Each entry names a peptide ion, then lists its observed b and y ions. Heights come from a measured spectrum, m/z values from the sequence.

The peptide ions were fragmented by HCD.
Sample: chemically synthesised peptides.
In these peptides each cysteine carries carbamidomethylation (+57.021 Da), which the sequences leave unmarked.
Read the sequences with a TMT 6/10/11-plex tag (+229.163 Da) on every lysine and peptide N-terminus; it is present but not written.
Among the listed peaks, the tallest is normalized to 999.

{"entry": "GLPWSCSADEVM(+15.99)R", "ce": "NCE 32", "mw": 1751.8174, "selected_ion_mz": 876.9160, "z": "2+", "productMz": [175.1190,287.1917,400.2757,421.2228,497.3285,550.2654,677.2817,683.4078,770.4398,930.4705,983.3921,1017.5025,1070.4241,1088.5397,1203.5665,1256.5034,1332.6091,1353.5562,1431.6776], "abundance": [190,420,999,30,40,120,20,160,90,50,10,40,20,40,260,20,130,110,60], "ion": ["y1","b1","b2","y3","b3","y4","y11(2+)","b4","b5","b6","y8","b7","y9","b8","b9","y10","b10","y11","b11"]}

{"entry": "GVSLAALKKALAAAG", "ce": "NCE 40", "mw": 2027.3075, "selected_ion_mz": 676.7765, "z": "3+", "productMz": [147.0764,218.1135,287.1917,386.2601,473.2921,586.3762,594.3975,599.8998,650.9395,657.4133,686.4580,721.9766,728.4504,778.5186,814.0473,822.0346,830.5297,841.5345,871.5688,906.1079,1187.7876,1198.7924,1300.8717,1371.9088,1643.0620], "abundance": [171,86,828,970,799,828,171,656,143,999,285,400,742,485,428,228,285,428,57,57,114,86,57,86,57], "ion": ["y2","y3","b1","b2","b3","b4","y8(2+)","b8(2+)","y9(2+)","b5","y10(2+)","y11(2+)","b6","y12(2+)","b10(2+)","y13(2+)","y7","b7","y14(2+)","b12(2+)","y8","b8","y9","y10","y13"]}

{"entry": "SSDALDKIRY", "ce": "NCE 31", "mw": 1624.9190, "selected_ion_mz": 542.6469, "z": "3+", "productMz": [182.0812,317.2022,338.1823,404.7657,462.2792,518.8213,519.2612,554.3398,588.3373,590.2983,644.8793,655.3693,703.3824,818.4093], "abundance": [20,30,20,579,50,20,719,999,320,230,180,100,40,430], "ion": ["y1","b1","y2","y4(2+)","y5(2+)","y6(2+)","b3","y7(2+)","b7(2+)","b4","b8(2+)","y9(2+)","b5","b6"]}